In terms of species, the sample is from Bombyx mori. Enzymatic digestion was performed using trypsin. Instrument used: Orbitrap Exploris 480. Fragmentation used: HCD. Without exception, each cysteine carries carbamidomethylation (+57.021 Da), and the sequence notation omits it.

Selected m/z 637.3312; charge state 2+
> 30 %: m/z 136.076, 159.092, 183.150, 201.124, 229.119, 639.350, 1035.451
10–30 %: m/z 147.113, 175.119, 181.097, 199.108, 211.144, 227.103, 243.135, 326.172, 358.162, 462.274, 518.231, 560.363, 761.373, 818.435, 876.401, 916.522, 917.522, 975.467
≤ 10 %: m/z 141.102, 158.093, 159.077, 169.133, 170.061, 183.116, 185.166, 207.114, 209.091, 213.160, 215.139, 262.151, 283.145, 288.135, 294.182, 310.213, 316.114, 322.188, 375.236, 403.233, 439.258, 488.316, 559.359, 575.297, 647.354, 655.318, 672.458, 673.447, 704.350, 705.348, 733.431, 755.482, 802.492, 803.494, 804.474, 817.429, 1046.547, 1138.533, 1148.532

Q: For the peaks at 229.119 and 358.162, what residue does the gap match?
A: The distance between the peaks is 129.043, which fits the residue mass of glutamate (E), 129.043.

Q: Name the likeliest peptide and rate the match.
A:
  DIEVIEDALEK (confidence 90%)

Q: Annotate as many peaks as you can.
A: 147.113 -> y1, 575.297 -> y5, 704.350 -> y6, 817.429 -> y7, 229.119 -> b2, 358.162 -> b3, 201.124 -> a2, 316.114 -> internal EDA

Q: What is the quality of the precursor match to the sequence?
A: Theoretical m/z = 637.3297, thus error = +2.3 ppm.